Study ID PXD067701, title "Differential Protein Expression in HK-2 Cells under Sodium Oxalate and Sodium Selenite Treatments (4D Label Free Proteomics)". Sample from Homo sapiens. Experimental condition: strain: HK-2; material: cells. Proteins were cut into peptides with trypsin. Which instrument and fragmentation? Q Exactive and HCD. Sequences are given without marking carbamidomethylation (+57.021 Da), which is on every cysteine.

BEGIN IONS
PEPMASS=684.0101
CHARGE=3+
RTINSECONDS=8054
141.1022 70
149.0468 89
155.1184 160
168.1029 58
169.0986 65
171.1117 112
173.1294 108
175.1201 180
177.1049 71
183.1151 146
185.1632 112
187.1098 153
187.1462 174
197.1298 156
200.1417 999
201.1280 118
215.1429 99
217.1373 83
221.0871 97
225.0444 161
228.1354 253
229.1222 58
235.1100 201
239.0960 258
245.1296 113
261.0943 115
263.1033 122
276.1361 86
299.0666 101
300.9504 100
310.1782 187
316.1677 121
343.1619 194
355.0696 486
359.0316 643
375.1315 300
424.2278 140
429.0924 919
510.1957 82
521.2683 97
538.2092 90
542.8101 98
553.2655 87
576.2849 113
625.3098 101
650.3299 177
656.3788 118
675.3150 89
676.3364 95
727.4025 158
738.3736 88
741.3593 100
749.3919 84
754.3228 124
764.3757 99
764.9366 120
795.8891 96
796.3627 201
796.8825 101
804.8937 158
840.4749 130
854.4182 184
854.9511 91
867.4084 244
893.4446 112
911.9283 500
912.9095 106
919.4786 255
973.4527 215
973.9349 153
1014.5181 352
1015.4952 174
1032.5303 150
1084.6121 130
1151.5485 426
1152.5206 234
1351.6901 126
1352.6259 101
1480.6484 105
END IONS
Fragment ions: 175.12 is y1 +R | 754.32 is y6 | 867.41 is y7 +L | 1151.55 is y9 +HF | 576.28 is y9^2+ | 1351.69 is y11 +SI | 676.34 is y11^2+ | 804.89 is y13^2+ +QE | 854.42 is y14^2+ +V | 911.93 is y15^2+ +D | 228.14 is b2 +NI | 343.16 is b3 +D | 795.89 is y13-H2O^2+ | 796.36 is y13-NH3^2+ | 553.27 is b5-NH3 | 200.14 is a2
Peptide call: NIDVQESIHFLESEFSR
ID confidence: 0.99
Modifications: none
Elemental formula: C90H136N24O31
Monoisotopic mass: 2048.9803 Da
Error: +13.7 ppm
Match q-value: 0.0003
From protein: CD109 antigen (CD109, Q6YHK3)
Taxon: Homo sapiens
Peptide ends: one end was not made by the enzyme